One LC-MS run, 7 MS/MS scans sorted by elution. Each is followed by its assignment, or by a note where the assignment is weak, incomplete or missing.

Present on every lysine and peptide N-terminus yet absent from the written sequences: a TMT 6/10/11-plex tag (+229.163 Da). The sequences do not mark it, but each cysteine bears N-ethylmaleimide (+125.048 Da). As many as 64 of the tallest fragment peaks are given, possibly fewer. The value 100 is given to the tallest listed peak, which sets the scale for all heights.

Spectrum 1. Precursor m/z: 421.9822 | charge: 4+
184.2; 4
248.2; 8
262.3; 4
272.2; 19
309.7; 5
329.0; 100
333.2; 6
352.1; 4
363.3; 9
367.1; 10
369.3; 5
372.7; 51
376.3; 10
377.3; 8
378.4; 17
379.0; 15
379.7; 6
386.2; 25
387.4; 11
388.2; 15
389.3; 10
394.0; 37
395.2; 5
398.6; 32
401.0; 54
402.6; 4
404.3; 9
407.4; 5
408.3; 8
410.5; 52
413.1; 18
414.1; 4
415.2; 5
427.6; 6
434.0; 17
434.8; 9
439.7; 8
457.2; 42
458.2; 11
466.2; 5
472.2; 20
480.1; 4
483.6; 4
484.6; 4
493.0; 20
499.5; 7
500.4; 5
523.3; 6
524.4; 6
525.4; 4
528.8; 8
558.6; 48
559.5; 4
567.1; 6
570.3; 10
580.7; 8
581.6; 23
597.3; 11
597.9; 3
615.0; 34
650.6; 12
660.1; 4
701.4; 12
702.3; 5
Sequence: RVGNSGDAPELSPR at M+1, 0.90
Protein: Leucine zipper protein 1 (Luzp1, Q8R4U7)
Fragment matches: 272.2 [y2] | 329.0 [b4²⁺] | 372.7 [b5²⁺] | 386.2 [b1] | 401.0 [b6²⁺] | 457.2 [a2] | 472.2 [y4]

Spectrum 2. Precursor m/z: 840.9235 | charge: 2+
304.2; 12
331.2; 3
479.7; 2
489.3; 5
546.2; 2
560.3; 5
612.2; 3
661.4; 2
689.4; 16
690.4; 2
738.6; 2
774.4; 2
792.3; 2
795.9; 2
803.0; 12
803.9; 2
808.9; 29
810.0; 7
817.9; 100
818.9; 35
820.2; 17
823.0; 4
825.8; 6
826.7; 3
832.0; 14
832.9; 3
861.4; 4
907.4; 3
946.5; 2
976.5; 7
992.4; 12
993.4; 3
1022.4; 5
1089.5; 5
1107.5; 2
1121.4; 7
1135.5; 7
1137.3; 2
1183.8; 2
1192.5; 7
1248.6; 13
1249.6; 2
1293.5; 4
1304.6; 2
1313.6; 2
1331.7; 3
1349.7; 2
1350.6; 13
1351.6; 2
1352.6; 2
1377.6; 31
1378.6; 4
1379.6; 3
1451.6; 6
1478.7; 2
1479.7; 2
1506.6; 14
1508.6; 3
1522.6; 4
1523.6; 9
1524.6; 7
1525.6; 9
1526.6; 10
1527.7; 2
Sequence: TGTAEMSS[Formyl]ILEER, 0.85 / another sequence or form, 0.15
Protein: ATP synthase F(1) complex subunit alpha, mitochondrial (Atp5f1a, Q03265)
Fragment matches: 304.2 [y2] | 331.2 [b1] | 489.3 [b3] | 546.2 [y4] | 560.3 [b4] | 661.4 [a5] | 689.4 [b5] | 690.4 [b5 M+1] | 774.4 [y6] | 820.2 [b6] | 832.0 [prec-H2O²⁺] | 861.4 [y7] | 907.4 [b7] | 992.4 [y8] | 993.4 [y8 M+1] | 1022.4 [b8] | 1107.5 [a9] | 1121.4 [y9] | 1135.5 [b9] | 1192.5 [y10] | 1248.6 [b10] | 1249.6 [b10 M+1] | 1293.5 [y11] | 1349.7 [a11] | 1350.6 [y12] | 1351.6 [y12 M+1] | 1377.6 [b11] | 1378.6 [b11 M+1] | 1506.6 [b12]

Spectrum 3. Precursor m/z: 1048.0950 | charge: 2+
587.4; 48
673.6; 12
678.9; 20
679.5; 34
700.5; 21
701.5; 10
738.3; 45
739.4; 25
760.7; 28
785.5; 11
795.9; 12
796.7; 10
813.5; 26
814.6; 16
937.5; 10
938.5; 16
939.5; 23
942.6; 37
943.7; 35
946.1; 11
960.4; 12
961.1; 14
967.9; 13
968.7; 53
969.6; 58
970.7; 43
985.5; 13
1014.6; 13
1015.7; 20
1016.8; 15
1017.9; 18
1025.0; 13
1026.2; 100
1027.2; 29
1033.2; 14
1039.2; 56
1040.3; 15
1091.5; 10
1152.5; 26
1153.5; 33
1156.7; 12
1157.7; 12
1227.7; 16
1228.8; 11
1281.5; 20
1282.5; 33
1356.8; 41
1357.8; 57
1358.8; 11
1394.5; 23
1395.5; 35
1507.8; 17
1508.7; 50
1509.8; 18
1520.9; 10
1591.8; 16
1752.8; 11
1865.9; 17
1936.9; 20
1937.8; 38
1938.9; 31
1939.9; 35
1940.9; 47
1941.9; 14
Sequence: KLIELTAEYACTR at M+1, 0.99
Protein: Complex I assembly factor ACAD9, mitochondrial (Acad9, Q8JZN5)
Fragment matches: 587.4 [b1] | 678.9 [b8²⁺] | 700.5 [b2] | 701.5 [b2 M+1] | 738.3 [y5] | 739.4 [y5 M+1] | 785.5 [a3] | 795.9 [b10²⁺] | 813.5 [b3] | 814.6 [b3 M+1] | 938.5 [y7] | 942.6 [b4] | 1152.5 [y9] | 1156.7 [b6] | 1227.7 [b7] | 1228.8 [b7 M+1] | 1281.5 [y10] | 1356.8 [b8] | 1394.5 [y11] | 1507.8 [y12]

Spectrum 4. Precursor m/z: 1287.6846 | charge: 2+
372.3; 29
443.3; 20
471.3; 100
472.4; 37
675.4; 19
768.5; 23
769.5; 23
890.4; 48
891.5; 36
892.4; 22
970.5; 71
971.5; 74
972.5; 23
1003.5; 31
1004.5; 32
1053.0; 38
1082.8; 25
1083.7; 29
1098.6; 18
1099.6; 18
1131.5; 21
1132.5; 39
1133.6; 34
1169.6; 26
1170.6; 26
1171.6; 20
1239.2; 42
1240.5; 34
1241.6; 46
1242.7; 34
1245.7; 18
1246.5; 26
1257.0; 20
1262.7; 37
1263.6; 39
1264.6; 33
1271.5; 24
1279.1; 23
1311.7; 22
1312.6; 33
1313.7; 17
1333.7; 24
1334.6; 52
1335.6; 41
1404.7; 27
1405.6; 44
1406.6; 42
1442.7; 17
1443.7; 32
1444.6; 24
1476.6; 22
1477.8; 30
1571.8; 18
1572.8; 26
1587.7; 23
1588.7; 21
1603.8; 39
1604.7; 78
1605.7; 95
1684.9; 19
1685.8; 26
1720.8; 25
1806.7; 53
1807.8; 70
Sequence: AAVPTVSDQAAAMQ[Deamidated]LSQCAK, 0.60 / AAVPTVSDQAAAMQLSQCAK at M+1, 0.20 / AAVPTVSDQ[Deamidated]AAAMQLSQCAK, 0.10
Either deamidation, or the instrument picked a heavier isotope.
Protein: Talin-2 (Tln2, Q71LX4)
Fragment matches, taking the likeliest candidate: 372.3 [b2] | 443.3 [a3] | 471.3 [b3] | 472.4 [b3 M+1] | 675.4 [y3] | 768.5 [b6] | 890.4 [y5] | 970.5 [b8] | 1003.5 [y6] | 1053.0 [y17²⁺] | 1098.6 [b9] | 1132.5 [y7] | 1133.6 [y7 M+1] | 1169.6 [b10] | 1240.5 [b11] | 1245.7 [y8-H2O] | 1246.5 [y8-NH3] | 1263.6 [y8] | 1264.6 [y8 M+1] | 1311.7 [b12] | 1334.6 [y9] | 1335.6 [y9 M+1] | 1405.6 [y10] | 1406.6 [y10 M+1] | 1442.7 [b13] | 1476.6 [y11] | 1571.8 [b14] | 1587.7 [y12-NH3] | 1588.7 [y12-NH3 M+1] | 1604.7 [y12] | 1605.7 [y12 M+1] | 1684.9 [b15] | 1806.7 [y14] | 1807.8 [y14 M+1]

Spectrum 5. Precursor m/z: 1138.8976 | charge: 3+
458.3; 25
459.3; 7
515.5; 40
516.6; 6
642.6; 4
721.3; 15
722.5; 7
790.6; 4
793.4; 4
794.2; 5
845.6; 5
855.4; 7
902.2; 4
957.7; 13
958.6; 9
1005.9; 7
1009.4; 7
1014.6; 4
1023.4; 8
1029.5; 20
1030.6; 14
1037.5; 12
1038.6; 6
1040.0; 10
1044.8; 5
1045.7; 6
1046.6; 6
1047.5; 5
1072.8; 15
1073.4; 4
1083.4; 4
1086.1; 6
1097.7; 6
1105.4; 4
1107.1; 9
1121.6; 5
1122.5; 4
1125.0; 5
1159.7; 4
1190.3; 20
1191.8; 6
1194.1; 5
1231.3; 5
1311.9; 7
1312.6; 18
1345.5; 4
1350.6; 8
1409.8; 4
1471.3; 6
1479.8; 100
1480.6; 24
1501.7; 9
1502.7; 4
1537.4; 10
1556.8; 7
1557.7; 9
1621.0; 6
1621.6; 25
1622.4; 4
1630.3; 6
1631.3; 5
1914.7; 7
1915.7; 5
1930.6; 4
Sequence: IN[Deamidated]SFTPFPGFYPCSEVEDPVEKGDR, 0.75 / another sequence or form, 0.25
Fragment matches: 458.3 [b2] | 459.3 [b2 M+1] | 515.5 [y7²⁺] | 793.4 [b5] | 1029.5 [y7] | 1030.6 [y7 M+1] | 1037.5 [b7] | 1038.6 [b7 M+1] | 1501.7 [y11 or b11]

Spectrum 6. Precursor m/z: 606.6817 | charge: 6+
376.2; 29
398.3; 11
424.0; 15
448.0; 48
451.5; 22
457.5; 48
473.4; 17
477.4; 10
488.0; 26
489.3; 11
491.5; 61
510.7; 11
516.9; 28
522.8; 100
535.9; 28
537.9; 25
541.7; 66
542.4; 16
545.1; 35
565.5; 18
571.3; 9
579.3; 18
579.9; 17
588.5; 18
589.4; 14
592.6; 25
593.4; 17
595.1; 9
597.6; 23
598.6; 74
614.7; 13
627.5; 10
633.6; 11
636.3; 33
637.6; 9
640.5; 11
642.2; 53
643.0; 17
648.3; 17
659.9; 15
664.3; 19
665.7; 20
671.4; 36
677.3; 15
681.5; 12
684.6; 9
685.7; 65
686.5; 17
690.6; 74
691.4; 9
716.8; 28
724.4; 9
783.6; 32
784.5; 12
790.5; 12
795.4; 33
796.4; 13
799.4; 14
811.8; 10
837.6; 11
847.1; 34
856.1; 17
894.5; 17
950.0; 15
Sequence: VVGYFVSGCDPTIM[Oxidation]GIGPVPAINGALKK at M+3, 0.80 / another sequence or form, 0.20
Fragment matches: 376.2 [y1] | 457.5 [a3] | 545.1 [y6²⁺] | 598.6 [y14³⁺] | 648.3 [b4] | 783.6 [y11²⁺ or y19-H2O³⁺] | 795.4 [b5] | 796.4 [b5 M+1] | 894.5 [b6]

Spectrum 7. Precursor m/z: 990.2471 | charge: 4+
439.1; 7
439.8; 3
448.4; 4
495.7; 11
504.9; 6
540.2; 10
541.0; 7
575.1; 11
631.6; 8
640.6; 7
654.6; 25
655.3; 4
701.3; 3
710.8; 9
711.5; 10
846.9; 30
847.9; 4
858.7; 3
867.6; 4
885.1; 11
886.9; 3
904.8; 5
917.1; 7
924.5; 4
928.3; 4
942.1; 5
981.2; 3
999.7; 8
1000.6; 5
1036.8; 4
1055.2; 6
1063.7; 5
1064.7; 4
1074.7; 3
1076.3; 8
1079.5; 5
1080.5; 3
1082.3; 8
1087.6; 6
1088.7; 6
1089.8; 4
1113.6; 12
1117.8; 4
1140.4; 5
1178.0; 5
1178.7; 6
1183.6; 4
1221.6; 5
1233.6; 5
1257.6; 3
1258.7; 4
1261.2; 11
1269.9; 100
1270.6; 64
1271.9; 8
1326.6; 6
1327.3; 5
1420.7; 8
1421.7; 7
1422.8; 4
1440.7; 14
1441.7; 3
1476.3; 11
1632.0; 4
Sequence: not identified

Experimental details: Species of origin: Mus musculus. The study developed a mass spectrometric method to detect selenium incorporated into proteins in place of sulfur, focusing on thermogenic adipose tissue in mice. It examined facultative selenocysteine incorporation at cysteine sites such as UCP1 C253 and the effect of dietary selenium supplementation. Cleaved with trypsin. Spectra were recorded on LTQ Orbitrap Velos using CID fragmentation. Fragment masses are of low resolution, good to about 0.5 m/z.